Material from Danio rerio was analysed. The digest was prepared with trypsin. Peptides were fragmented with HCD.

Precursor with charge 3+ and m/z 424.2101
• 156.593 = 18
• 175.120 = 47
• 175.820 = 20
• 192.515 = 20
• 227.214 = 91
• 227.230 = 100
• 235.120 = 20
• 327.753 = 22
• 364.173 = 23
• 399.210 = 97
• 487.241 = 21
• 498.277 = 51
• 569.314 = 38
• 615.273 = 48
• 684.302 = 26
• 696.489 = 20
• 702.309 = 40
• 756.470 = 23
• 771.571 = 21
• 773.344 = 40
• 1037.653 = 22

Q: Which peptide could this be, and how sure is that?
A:
1. EREAESAVSHR: 0.99

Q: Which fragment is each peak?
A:
y_2++	156.593
y_1+	175.120
y_3+	399.210
y_4+	498.277
y_5+	569.314
b_5+	615.273
b_6-H2O+	684.302
b_6+	702.309
b_7+	773.344

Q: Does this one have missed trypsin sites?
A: The peptide has 1, after R2.